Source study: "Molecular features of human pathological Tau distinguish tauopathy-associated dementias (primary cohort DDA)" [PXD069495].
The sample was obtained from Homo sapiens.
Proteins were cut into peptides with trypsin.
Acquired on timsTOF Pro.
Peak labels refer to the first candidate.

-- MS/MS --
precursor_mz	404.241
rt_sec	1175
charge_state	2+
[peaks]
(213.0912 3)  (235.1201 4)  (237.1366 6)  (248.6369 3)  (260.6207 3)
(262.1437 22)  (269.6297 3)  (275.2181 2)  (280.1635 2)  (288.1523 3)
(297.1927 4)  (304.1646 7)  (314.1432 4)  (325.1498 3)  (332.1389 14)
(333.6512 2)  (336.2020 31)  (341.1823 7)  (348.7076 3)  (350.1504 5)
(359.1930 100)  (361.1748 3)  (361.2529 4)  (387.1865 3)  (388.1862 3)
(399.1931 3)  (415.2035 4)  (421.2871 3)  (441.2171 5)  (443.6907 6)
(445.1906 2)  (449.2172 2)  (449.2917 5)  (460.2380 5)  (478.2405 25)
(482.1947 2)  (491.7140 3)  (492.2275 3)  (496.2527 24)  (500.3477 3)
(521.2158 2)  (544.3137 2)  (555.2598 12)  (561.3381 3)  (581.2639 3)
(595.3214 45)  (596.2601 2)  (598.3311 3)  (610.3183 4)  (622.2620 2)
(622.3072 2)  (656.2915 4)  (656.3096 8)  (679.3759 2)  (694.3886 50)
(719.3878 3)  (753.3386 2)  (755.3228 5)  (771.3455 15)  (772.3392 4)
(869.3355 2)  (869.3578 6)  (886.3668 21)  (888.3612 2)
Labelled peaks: y2 +DK (262.1437) | y3 +P (359.1930) | y4 +H (496.2527) | y5 +V (595.3214) | y6 +V (694.3886) | b4 (449.2917) | y3-H2O (341.1823) | y4-H2O (478.2405) | internal HP (235.1201) | internal VH (237.1366) | internal VVH (336.2020) | internal VHPD (449.2172)
Ranked matches:
1. LVVHPDK: 99%
Modifications: none
Elemental formula: C37H62N10O10
Bonds covered: 5 of 6
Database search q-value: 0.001
Protein: Auxilin (DNAJC6, O75061)
Organism: Homo sapiens
Termini: one end was not made by the enzyme
Order not shown by the fragments: D6-K7